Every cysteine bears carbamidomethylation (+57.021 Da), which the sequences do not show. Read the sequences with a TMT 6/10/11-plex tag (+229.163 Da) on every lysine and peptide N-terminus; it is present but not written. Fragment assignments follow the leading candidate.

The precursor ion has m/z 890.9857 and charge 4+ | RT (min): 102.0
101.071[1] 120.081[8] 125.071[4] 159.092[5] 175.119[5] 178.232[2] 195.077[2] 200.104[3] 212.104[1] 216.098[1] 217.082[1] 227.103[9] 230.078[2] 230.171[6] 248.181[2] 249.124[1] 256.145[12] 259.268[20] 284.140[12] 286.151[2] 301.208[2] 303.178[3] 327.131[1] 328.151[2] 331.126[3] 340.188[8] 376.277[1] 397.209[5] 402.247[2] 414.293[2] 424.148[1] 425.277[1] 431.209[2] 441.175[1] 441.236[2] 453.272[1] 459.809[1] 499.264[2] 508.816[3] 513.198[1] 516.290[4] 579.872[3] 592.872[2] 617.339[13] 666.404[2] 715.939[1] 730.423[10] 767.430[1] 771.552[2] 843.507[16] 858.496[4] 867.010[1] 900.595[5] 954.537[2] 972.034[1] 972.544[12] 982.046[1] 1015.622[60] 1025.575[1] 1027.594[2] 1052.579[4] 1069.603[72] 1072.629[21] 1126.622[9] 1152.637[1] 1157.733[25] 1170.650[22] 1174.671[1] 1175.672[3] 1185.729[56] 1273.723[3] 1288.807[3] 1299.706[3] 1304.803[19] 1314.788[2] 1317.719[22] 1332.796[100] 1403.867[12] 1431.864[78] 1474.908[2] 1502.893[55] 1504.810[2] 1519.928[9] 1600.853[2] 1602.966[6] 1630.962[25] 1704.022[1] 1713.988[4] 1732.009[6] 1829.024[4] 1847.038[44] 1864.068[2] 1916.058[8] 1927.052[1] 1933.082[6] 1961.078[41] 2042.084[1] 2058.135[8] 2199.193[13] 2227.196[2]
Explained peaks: 175.119 -> y1; 303.178 -> y2; 402.247 -> y3; 516.290 -> y4; 617.339 -> y5; 730.423 -> y6; 843.507 -> y7; 972.544 -> y8; 1069.603 -> y9; 1170.650 -> y10; 1317.719 -> y11; 1600.853 -> y13; 301.208 -> b1; 414.293 -> b2; 771.552 -> b3; 900.595 -> b4; 1015.622 -> b5; 1185.729 -> b7; 1332.796 -> b8; 1431.864 -> b9; 1502.893 -> b10; 1630.962 -> b11; 1732.009 -> b12; 1847.038 -> b13; 1961.078 -> b14; 2058.135 -> b15; 286.151 -> y2-NH3; 499.264 -> y4-NH3; 954.537 -> y8-H2O; 1052.579 -> y9-NH3; 1152.637 -> y10-H2O; 1299.706 -> y11-H2O; 1314.788 -> b8-H2O; 1713.988 -> b12-H2O; 1829.024 -> b13-H2O; 972.034 -> b14-H2O++; 2227.196 -> b16-NH3; 1157.733 -> a7; 1304.803 -> a8; 1403.867 -> a9; 1474.908 -> a10; 1602.966 -> a11; 1704.022 -> a12; 1933.082 -> a14; 200.104 -> internal-AQ; 212.104 -> internal-NP; 216.098 -> internal-TN; 217.082 -> internal-TD; 227.103 -> internal-PE; 230.078 -> internal-DN; 249.124 -> internal-FT; 256.145 -> internal-PW-CO; 284.140 -> internal-PW; 327.131 -> internal-DNP; 328.151 -> internal-TPE; 331.126 -> internal-TDN; 340.188 -> internal-PEL; 431.209 -> internal-PWF; 441.236 -> internal-TPEL; 453.272 -> internal-PELI; 101.071 -> Q immonium; 120.081 -> F immonium; 159.092 -> W immonium; 230.171 -> intact tag
Call: ALKEDGIFVAQTDNPWFTPELITNVQR - confident
Precursor error: +1.6 ppm; Bonds covered: 25 of 26; Protein match: Polyamine aminopropyltransferase (speE, P70998); Residues: 179-205; Taxon: Bacillus subtilis; Residues the ladder does not order: G6-I7

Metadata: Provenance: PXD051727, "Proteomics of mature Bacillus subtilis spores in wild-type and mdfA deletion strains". Taxon: Bacillus subtilis PY79. Sample conditions: strain: PY79; material: mature spores; extract: high pH reversed-phase peptide fraction; fraction: 6. Enzymatic digestion was performed using trypsin. Source instrument: Orbitrap Fusion.